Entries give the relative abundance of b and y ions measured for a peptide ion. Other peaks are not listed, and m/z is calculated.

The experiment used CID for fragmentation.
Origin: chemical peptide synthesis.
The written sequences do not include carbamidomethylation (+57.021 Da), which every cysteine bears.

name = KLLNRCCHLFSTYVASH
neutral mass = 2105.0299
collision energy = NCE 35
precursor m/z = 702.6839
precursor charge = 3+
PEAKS
m/z:207.1108 intensity:0.004 ion:y_4++ / m/z:235.1603 intensity:0.004 ion:b_4++ / m/z:242.1863 intensity:0.011 ion:b_2 / m/z:243.1088 intensity:0.075 ion:y_2 / m/z:313.2108 intensity:0.002 ion:b_5++ / m/z:314.1459 intensity:0.072 ion:y_3
m/z:339.1663 intensity:0.003 ion:y_6++ / m/z:355.2704 intensity:0.007 ion:b_3 / m/z:393.2262 intensity:0.012 ion:b_6++ / m/z:413.2143 intensity:0.037 ion:y_4 / m/z:456.2165 intensity:0.007 ion:y_8++ / m/z:469.3133 intensity:0.004 ion:b_4
m/z:473.2415 intensity:0.011 ion:b_7++ / m/z:541.7709 intensity:0.318 ion:b_8++ / m/z:576.2776 intensity:0.083 ion:y_5 / m/z:581.2880 intensity:0.037 ion:y_10++ / m/z:598.3130 intensity:0.835 ion:b_9++ / m/z:625.4144 intensity:0.025 ion:b_5
m/z:661.3033 intensity:0.038 ion:y_11++ / m/z:671.8472 intensity:0.308 ion:b_10++ / m/z:677.3253 intensity:0.111 ion:y_6 / m/z:715.3632 intensity:0.068 ion:b_11++ / m/z:741.3187 intensity:0.021 ion:y_12++ / m/z:764.3574 intensity:0.207 ion:y_7
m/z:765.8870 intensity:0.143 ion:b_12++ / m/z:785.4451 intensity:0.012 ion:b_6 / m/z:819.3692 intensity:0.025 ion:y_13++ / m/z:847.4187 intensity:0.318 ion:b_13++ / m/z:876.3907 intensity:0.080 ion:y_14++ / m/z:896.9529 intensity:0.553 ion:b_14++
m/z:911.4258 intensity:0.491 ion:y_8 / m/z:932.4715 intensity:0.939 ion:b_15++ / m/z:932.9327 intensity:0.939 ion:y_15++ / m/z:945.4757 intensity:0.050 ion:b_7 / m/z:975.9875 intensity:1.000 ion:b_16++ / m/z:989.4747 intensity:0.201 ion:y_16++
m/z:1024.5098 intensity:0.116 ion:y_9 / m/z:1082.5347 intensity:0.035 ion:b_8 / m/z:1161.5687 intensity:0.014 ion:y_10 / m/z:1195.6187 intensity:0.019 ion:b_9 / m/z:1321.5994 intensity:0.004 ion:y_11 / m/z:1342.6871 intensity:0.008 ion:b_10
m/z:1429.7191 intensity:0.001 ion:b_11 / m/z:1481.6300 intensity:0.003 ion:y_12

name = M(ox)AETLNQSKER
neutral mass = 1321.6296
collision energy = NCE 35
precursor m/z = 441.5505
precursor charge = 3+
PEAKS
m/z:175.1190 intensity:0.048 ion:y_1 / m/z:216.6319 intensity:0.014 ion:y_3++ / m/z:219.0798 intensity:0.195 ion:b_2 / m/z:260.1479 intensity:0.029 ion:y_4++ / m/z:304.1616 intensity:0.042 ion:y_2 / m/z:324.1772 intensity:0.037 ion:y_5++
m/z:348.1224 intensity:0.130 ion:b_3 / m/z:381.1987 intensity:0.300 ion:y_6++ / m/z:432.2565 intensity:0.103 ion:y_3 / m/z:437.7407 intensity:0.002 ion:y_7++ / m/z:449.1701 intensity:0.022 ion:b_4 / m/z:488.2645 intensity:0.571 ion:y_8++
m/z:510.2449 intensity:0.018 ion:b_9++ / m/z:519.2885 intensity:0.061 ion:y_4 / m/z:552.7858 intensity:1.000 ion:y_9++ / m/z:562.2542 intensity:0.048 ion:b_5 / m/z:574.7662 intensity:0.027 ion:b_10++ / m/z:588.3044 intensity:0.379 ion:y_10++
m/z:647.3471 intensity:0.034 ion:y_5 / m/z:676.2971 intensity:0.003 ion:b_6 / m/z:761.3900 intensity:0.014 ion:y_6 / m/z:804.3557 intensity:0.004 ion:b_7 / m/z:874.4741 intensity:0.001 ion:y_7 / m/z:891.3876 intensity:0.003 ion:b_8
m/z:975.5218 intensity:0.001 ion:y_8

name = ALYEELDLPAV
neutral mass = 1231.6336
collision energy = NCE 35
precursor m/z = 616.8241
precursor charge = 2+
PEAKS
m/z:185.1284 intensity:0.005 ion:b_2 / m/z:189.1234 intensity:0.057 ion:y_2 / m/z:286.1761 intensity:0.746 ion:y_3 / m/z:348.1918 intensity:0.020 ion:b_3 / m/z:399.2602 intensity:0.320 ion:y_4 / m/z:477.2344 intensity:0.098 ion:b_4
m/z:514.2871 intensity:0.318 ion:y_5 / m/z:606.2770 intensity:0.243 ion:b_5 / m/z:627.3712 intensity:0.118 ion:y_6 / m/z:719.3610 intensity:0.439 ion:b_6 / m/z:756.4138 intensity:0.087 ion:y_7 / m/z:834.3880 intensity:0.380 ion:b_7
m/z:885.4564 intensity:0.069 ion:y_8 / m/z:947.4720 intensity:1.000 ion:b_8 / m/z:1044.5248 intensity:0.122 ion:b_9 / m/z:1048.5198 intensity:0.014 ion:y_9 / m/z:1115.5619 intensity:0.178 ion:b_10

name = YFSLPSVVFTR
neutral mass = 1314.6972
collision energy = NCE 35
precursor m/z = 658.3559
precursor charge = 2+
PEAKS
m/z:276.1666 intensity:0.009 ion:y_2 / m/z:311.1390 intensity:0.165 ion:b_2 / m/z:311.1896 intensity:0.165 ion:y_5++ / m/z:398.1711 intensity:0.090 ion:b_3 / m/z:403.2320 intensity:0.032 ion:y_7++ / m/z:423.2350 intensity:0.058 ion:y_3
m/z:459.7740 intensity:0.010 ion:y_8++ / m/z:503.2900 intensity:0.009 ion:y_9++ / m/z:511.2551 intensity:0.105 ion:b_4 / m/z:522.3035 intensity:0.062 ion:y_4 / m/z:576.8242 intensity:0.013 ion:y_10++ / m/z:608.3079 intensity:0.011 ion:b_5
m/z:621.3719 intensity:0.007 ion:y_5 / m/z:695.3399 intensity:0.003 ion:b_6 / m/z:708.4039 intensity:0.025 ion:y_6 / m/z:794.4083 intensity:0.023 ion:b_7 / m/z:805.4567 intensity:1.000 ion:y_7 / m/z:893.4767 intensity:0.019 ion:b_8
m/z:918.5407 intensity:0.066 ion:y_8 / m/z:1005.5728 intensity:0.408 ion:y_9 / m/z:1040.5452 intensity:0.005 ion:b_9 / m/z:1141.5928 intensity:0.004 ion:b_10 / m/z:1152.6411 intensity:0.008 ion:y_10

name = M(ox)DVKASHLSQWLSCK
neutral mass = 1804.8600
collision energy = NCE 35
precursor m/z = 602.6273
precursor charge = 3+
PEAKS
m/z:254.1334 intensity:0.028 ion:y_4++ / m/z:263.0696 intensity:0.198 ion:b_2 / m/z:281.1387 intensity:0.010 ion:b_5++ / m/z:307.1435 intensity:0.087 ion:y_2 / m/z:347.1731 intensity:0.034 ion:y_5++ / m/z:362.1380 intensity:0.360 ion:b_3
m/z:393.1842 intensity:0.300 ion:b_7++ / m/z:394.1755 intensity:0.454 ion:y_3 / m/z:411.2024 intensity:0.053 ion:y_6++ / m/z:449.7262 intensity:0.399 ion:b_8++ / m/z:490.2330 intensity:0.069 ion:b_4 / m/z:493.2422 intensity:0.350 ion:b_9++
m/z:507.2596 intensity:0.330 ion:y_4 / m/z:511.2604 intensity:0.217 ion:y_8++ / m/z:557.2715 intensity:0.300 ion:b_10++ / m/z:561.2701 intensity:0.183 ion:b_5 / m/z:579.7899 intensity:0.082 ion:y_9++ / m/z:623.3058 intensity:0.052 ion:y_10++
m/z:648.3021 intensity:0.058 ion:b_6 / m/z:650.3112 intensity:0.363 ion:b_11++ / m/z:658.8244 intensity:0.225 ion:y_11++ / m/z:693.3389 intensity:0.598 ion:y_5 / m/z:706.8532 intensity:0.273 ion:b_12++ / m/z:722.8719 intensity:0.500 ion:y_12++
m/z:750.3692 intensity:0.102 ion:b_13++ / m/z:772.4061 intensity:0.416 ion:y_13++ / m/z:785.3610 intensity:0.373 ion:b_7 / m/z:821.3975 intensity:0.439 ion:y_6 / m/z:829.9196 intensity:0.103 ion:y_14++ / m/z:830.3845 intensity:0.103 ion:b_14++
m/z:898.4451 intensity:0.057 ion:b_8 / m/z:908.4294 intensity:1.000 ion:y_7 / m/z:985.4772 intensity:0.018 ion:b_9 / m/z:1021.5135 intensity:0.198 ion:y_8 / m/z:1113.5358 intensity:0.012 ion:b_10 / m/z:1158.5724 intensity:0.005 ion:y_9
m/z:1245.6045 intensity:0.004 ion:y_10 / m/z:1299.6150 intensity:0.005 ion:b_11 / m/z:1316.6416 intensity:0.004 ion:y_11

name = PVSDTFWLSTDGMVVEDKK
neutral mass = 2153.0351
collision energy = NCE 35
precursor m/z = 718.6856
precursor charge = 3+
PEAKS
m/z:260.1423 intensity:0.017 ion:y_4++ / m/z:275.2078 intensity:0.058 ion:y_2 / m/z:284.1605 intensity:0.050 ion:b_3 / m/z:359.2107 intensity:0.025 ion:y_6++ / m/z:390.2347 intensity:0.036 ion:y_3 / m/z:399.1874 intensity:0.066 ion:b_4
m/z:453.2417 intensity:0.074 ion:y_8++ / m/z:500.2351 intensity:0.088 ion:b_5 / m/z:519.2773 intensity:0.079 ion:y_4 / m/z:561.2790 intensity:0.081 ion:y_10++ / m/z:604.7950 intensity:0.147 ion:y_11++ / m/z:618.3457 intensity:0.180 ion:y_5
m/z:647.3035 intensity:0.194 ion:b_6 / m/z:661.3370 intensity:0.166 ion:y_12++ / m/z:754.3767 intensity:0.070 ion:y_13++ / m/z:833.3828 intensity:0.185 ion:b_7 / m/z:848.4546 intensity:0.158 ion:y_7 / m/z:905.4761 intensity:0.199 ion:y_8
m/z:935.9482 intensity:0.708 ion:y_16++ / m/z:946.4669 intensity:0.126 ion:b_8 / m/z:979.4642 intensity:1.000 ion:y_17++ / m/z:1004.4720 intensity:0.095 ion:b_18++ / m/z:1020.5031 intensity:0.081 ion:y_9 / m/z:1028.9984 intensity:0.171 ion:y_18++
m/z:1033.4989 intensity:0.038 ion:b_9 / m/z:1121.5507 intensity:0.034 ion:y_10 / m/z:1134.5466 intensity:0.023 ion:b_10 / m/z:1208.5828 intensity:0.067 ion:y_11 / m/z:1249.5735 intensity:0.029 ion:b_11 / m/z:1306.5950 intensity:0.016 ion:b_12
m/z:1321.6667 intensity:0.025 ion:y_12 / m/z:1536.7039 intensity:0.004 ion:b_14 / m/z:1654.8146 intensity:0.002 ion:y_14

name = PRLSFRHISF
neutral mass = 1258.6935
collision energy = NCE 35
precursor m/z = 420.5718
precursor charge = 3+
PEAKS
m/z:166.0863 intensity:0.337 ion:y_1 / m/z:184.1263 intensity:0.001 ion:b_3++ / m/z:227.6423 intensity:0.005 ion:b_4++ / m/z:253.1183 intensity:0.243 ion:y_2 / m/z:254.1611 intensity:0.035 ion:b_2 / m/z:301.1765 intensity:0.001 ion:b_5++
m/z:330.1848 intensity:0.007 ion:y_5++ / m/z:367.2452 intensity:0.006 ion:b_3 / m/z:379.2270 intensity:0.050 ion:b_6++ / m/z:447.2350 intensity:0.002 ion:y_7++ / m/z:447.7565 intensity:0.377 ion:b_7++ / m/z:454.2773 intensity:0.004 ion:b_4
m/z:503.2613 intensity:0.014 ion:y_4 / m/z:503.7771 intensity:0.014 ion:y_8++ / m/z:504.2985 intensity:1.000 ion:b_8++ / m/z:547.8145 intensity:0.809 ion:b_9++ / m/z:581.8276 intensity:0.004 ion:y_9++ / m/z:601.3456 intensity:0.002 ion:b_5
m/z:659.3624 intensity:0.006 ion:y_5 / m/z:757.4468 intensity:0.010 ion:b_6 / m/z:894.5057 intensity:0.001 ion:b_7

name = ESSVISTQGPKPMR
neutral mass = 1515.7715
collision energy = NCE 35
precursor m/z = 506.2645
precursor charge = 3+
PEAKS
m/z:175.1190 intensity:0.113 ion:y_1 / m/z:202.1097 intensity:0.016 ion:y_3++ / m/z:217.0819 intensity:0.040 ion:b_2 / m/z:266.1572 intensity:0.010 ion:y_4++ / m/z:304.1139 intensity:0.080 ion:b_3 / m/z:306.1594 intensity:0.026 ion:y_2
m/z:343.1943 intensity:0.212 ion:y_6++ / m/z:403.1823 intensity:0.161 ion:b_4 / m/z:403.2122 intensity:0.161 ion:y_3 / m/z:407.2236 intensity:0.230 ion:y_7++ / m/z:457.7475 intensity:0.292 ion:y_8++ / m/z:501.2635 intensity:0.710 ion:y_9++
m/z:516.2664 intensity:0.043 ion:b_5 / m/z:531.3072 intensity:0.037 ion:y_4 / m/z:557.7906 intensity:1.000 ion:b_11++ / m/z:557.8055 intensity:1.000 ion:y_10++ / m/z:603.2985 intensity:0.039 ion:b_6 / m/z:607.3397 intensity:0.214 ion:y_11++
m/z:628.3599 intensity:0.202 ion:y_5 / m/z:650.8557 intensity:0.187 ion:y_12++ / m/z:685.3814 intensity:0.258 ion:y_6 / m/z:694.3718 intensity:0.039 ion:y_13++ / m/z:704.3461 intensity:0.016 ion:b_7 / m/z:813.4399 intensity:0.025 ion:y_7
m/z:832.4047 intensity:0.019 ion:b_8 / m/z:889.4261 intensity:0.011 ion:b_9 / m/z:914.4877 intensity:0.002 ion:y_8 / m/z:986.4789 intensity:0.003 ion:b_10 / m/z:1114.5739 intensity:0.001 ion:b_11 / m/z:1114.6038 intensity:0.001 ion:y_10

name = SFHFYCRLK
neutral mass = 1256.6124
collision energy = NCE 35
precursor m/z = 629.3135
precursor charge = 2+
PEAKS
m/z:235.1077 intensity:0.011 ion:b_2 / m/z:260.1212 intensity:0.021 ion:b_4++ / m/z:260.1969 intensity:0.021 ion:y_2 / m/z:341.6528 intensity:0.009 ion:b_5++ / m/z:370.1996 intensity:0.011 ion:y_5++ / m/z:372.1666 intensity:0.180 ion:b_3
m/z:416.2980 intensity:0.048 ion:y_3 / m/z:443.7338 intensity:0.034 ion:y_6++ / m/z:499.7187 intensity:0.072 ion:b_7++ / m/z:512.2633 intensity:1.000 ion:y_7++ / m/z:519.2350 intensity:0.103 ion:b_4 / m/z:556.2607 intensity:0.151 ion:b_8++
m/z:576.3286 intensity:0.095 ion:y_4 / m/z:682.2984 intensity:0.048 ion:b_5 / m/z:739.3920 intensity:0.333 ion:y_5 / m/z:842.3290 intensity:0.037 ion:b_6 / m/z:886.4604 intensity:0.482 ion:y_6 / m/z:998.4301 intensity:0.038 ion:b_7
m/z:1023.5193 intensity:0.051 ion:y_7 / m/z:1111.5142 intensity:0.070 ion:b_8 / m/z:1170.5876 intensity:0.004 ion:y_8

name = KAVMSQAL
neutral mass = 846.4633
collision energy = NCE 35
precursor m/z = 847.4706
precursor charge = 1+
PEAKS
m/z:299.2078 intensity:0.025 ion:b_3 / m/z:331.1976 intensity:0.024 ion:y_3 / m/z:418.2296 intensity:0.105 ion:y_4 / m/z:430.2483 intensity:0.159 ion:b_4 / m/z:517.2803 intensity:0.207 ion:b_5 / m/z:549.2701 intensity:0.066 ion:y_5
m/z:645.3389 intensity:0.393 ion:b_6 / m/z:648.3385 intensity:0.064 ion:y_6 / m/z:716.3760 intensity:1.000 ion:b_7 / m/z:719.3756 intensity:0.036 ion:y_7

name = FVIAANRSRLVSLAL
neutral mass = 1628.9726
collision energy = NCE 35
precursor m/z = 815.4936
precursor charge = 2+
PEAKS
m/z:247.1441 intensity:0.099 ion:b_2 / m/z:316.2231 intensity:0.030 ion:y_3 / m/z:360.2282 intensity:0.121 ion:b_3 / m/z:386.2580 intensity:0.023 ion:y_7++ / m/z:403.2551 intensity:0.060 ion:y_4 / m/z:430.2429 intensity:0.019 ion:b_8++
m/z:431.2653 intensity:0.092 ion:b_4 / m/z:502.3024 intensity:0.066 ion:b_5 / m/z:502.3235 intensity:0.066 ion:y_5 / m/z:507.8246 intensity:0.041 ion:y_9++ / m/z:508.2934 intensity:0.404 ion:b_9++ / m/z:564.8354 intensity:0.129 ion:b_10++
m/z:564.8460 intensity:0.129 ion:y_10++ / m/z:600.3646 intensity:0.356 ion:y_11++ / m/z:614.3697 intensity:0.184 ion:b_11++ / m/z:615.4076 intensity:0.070 ion:y_6 / m/z:616.3453 intensity:0.056 ion:b_6 / m/z:635.8831 intensity:0.173 ion:y_12++
m/z:657.8857 intensity:0.251 ion:b_12++ / m/z:692.4252 intensity:0.230 ion:y_13++ / m/z:714.4277 intensity:0.492 ion:b_13++ / m/z:741.9594 intensity:0.200 ion:y_14++ / m/z:749.9463 intensity:1.000 ion:b_14++ / m/z:771.5087 intensity:0.269 ion:y_7
m/z:772.4464 intensity:0.362 ion:b_7 / m/z:858.5407 intensity:0.322 ion:y_8 / m/z:859.4785 intensity:0.153 ion:b_8 / m/z:1014.6418 intensity:0.035 ion:y_9 / m/z:1015.5796 intensity:0.126 ion:b_9 / m/z:1128.6637 intensity:0.056 ion:b_10
m/z:1128.6848 intensity:0.056 ion:y_10 / m/z:1199.7219 intensity:0.086 ion:y_11 / m/z:1227.7321 intensity:0.009 ion:b_11 / m/z:1270.7590 intensity:0.042 ion:y_12 / m/z:1314.7640 intensity:0.004 ion:b_12 / m/z:1383.8430 intensity:0.025 ion:y_13
m/z:1427.8481 intensity:0.005 ion:b_13 / m/z:1482.9115 intensity:0.018 ion:y_14 / m/z:1498.8853 intensity:0.002 ion:b_14